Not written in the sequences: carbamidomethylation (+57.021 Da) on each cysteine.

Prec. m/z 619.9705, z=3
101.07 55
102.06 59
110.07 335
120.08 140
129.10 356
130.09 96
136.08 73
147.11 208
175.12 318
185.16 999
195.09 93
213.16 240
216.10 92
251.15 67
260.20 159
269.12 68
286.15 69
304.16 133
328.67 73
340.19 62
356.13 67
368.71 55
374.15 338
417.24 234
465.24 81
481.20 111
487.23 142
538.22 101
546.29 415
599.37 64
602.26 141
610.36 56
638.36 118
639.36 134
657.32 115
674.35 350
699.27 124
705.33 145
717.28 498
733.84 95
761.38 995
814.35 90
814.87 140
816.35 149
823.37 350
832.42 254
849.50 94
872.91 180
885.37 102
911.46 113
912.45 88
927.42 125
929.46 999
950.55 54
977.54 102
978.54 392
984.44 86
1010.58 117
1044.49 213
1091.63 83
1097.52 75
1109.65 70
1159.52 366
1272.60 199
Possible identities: unidentified
Neutral mass: 1856.890 Da

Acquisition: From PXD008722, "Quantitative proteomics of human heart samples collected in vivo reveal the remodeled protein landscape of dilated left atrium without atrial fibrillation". The sample was sourced from Homo sapiens. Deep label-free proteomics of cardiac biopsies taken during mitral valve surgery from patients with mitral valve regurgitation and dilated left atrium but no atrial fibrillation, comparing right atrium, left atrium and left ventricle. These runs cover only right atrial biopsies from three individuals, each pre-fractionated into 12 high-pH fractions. Experimental condition: material: right atrium biopsy; clinical group: mitral valve regurgitation; fraction: 10. Digestion of the proteins employed trypsin. Measured on Q Exactive (HCD).